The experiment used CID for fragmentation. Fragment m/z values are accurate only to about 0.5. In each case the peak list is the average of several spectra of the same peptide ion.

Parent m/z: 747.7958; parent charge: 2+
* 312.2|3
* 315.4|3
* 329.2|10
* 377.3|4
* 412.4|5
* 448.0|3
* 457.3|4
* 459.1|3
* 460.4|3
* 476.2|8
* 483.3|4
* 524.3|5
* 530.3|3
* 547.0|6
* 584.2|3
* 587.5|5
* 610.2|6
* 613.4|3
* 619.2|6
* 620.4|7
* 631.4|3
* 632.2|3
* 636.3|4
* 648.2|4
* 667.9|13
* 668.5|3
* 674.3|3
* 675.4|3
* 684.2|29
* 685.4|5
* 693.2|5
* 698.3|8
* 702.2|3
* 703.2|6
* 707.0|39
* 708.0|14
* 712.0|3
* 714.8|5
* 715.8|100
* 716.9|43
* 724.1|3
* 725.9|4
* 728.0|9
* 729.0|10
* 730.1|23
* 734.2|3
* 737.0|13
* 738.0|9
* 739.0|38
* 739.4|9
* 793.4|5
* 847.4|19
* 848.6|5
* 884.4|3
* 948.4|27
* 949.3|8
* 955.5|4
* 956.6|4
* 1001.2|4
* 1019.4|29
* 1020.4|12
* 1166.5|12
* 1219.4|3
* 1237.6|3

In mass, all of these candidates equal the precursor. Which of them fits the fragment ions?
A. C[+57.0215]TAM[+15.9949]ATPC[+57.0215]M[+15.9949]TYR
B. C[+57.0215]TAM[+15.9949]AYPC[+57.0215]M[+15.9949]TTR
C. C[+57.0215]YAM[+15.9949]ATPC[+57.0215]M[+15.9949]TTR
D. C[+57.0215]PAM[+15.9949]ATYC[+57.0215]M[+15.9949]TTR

Candidate D: C[+57.0215]PAM[+15.9949]ATYC[+57.0215]M[+15.9949]TTR. Matched b and y ion counts: 1 for A, 5 for B, 6 for C and 16 for D.

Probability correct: 99%
Annotated peaks: 377.3 [y3]; 524.3 [y4]; 684.2 [y5]; 847.4 [y6]; 948.4 [y7]; 1019.4 [y8]; 1166.5 [y9]; 1237.6 [y10]; 667.9 [y11++]; 329.2 [b3]; 476.2 [b4]; 648.2 [b6]; 1219.4 [b10]; 793.4 [b7-H2O]; 739.0 [precursor-H2O++]; 848.6 [y6 isotope]; 949.3 [y7 isotope]; 1020.4 [y8 isotope]